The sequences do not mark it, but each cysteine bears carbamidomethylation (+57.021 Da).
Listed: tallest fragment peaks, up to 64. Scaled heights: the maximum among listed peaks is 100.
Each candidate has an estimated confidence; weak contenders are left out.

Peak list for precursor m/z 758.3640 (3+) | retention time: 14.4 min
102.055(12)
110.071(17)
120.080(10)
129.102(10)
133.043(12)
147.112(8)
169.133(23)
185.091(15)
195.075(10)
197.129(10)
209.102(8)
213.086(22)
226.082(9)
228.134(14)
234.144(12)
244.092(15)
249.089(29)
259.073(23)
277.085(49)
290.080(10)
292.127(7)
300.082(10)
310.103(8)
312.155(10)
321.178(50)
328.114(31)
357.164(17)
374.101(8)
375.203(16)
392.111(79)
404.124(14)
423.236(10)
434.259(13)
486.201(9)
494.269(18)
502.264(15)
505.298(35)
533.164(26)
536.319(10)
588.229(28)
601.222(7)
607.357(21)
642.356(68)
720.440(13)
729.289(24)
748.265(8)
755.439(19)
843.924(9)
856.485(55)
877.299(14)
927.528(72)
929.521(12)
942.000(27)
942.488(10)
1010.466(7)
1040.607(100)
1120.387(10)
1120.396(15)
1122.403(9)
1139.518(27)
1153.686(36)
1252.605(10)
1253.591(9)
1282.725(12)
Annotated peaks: 147.112 = y1; 234.144 = y2; 321.178 = y3; 434.259 = y4; 505.298 = y5; 642.356 = y6; 755.439 = y7; 856.485 = y8; 927.528 = y9; 1040.607 = y10; 1153.686 = y11; 1282.725 = y12; 277.085 = b2; 392.111 = b3; 588.229 = b5; 748.265 = b6; 877.299 = b7; 1120.396 = b9; 129.102 = y1-H2O; 213.086 = b2-CH4SO; 259.073 = b2-H2O; 328.114 = b3-CH4SO; 374.101 = b3-H2O; 249.089 = a2; 169.133 = internal-PV-CO; 197.129 = internal-PV; 209.102 = internal-HA; 226.082 = internal-EN-H2O; 244.092 = internal-EN; 290.080 = internal-CE; 312.155 = internal-DPV; 404.124 = internal-CEN; 423.236 = internal-ATLH; 486.201 = internal-PVCE; 533.164 = internal-CENE; 729.289 = internal-PVCENE; 102.055 = imm. E; 110.071 = imm. H; 133.043 = imm. C(cam)
Peptide candidates:
1. M[Oxidation]EDPVCENEILATLHAISSK [0.99]
Elemental formula: C95H157N25O35S2
Theoretical neutral mass: 2272.0715 Da
Precursor mass error: -0.6 ppm
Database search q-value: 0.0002
Stretches of unproven order: M1-E2, P4-V5

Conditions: Cleavage enzyme: trypsin. Spectrometer: Orbitrap Fusion Lumos.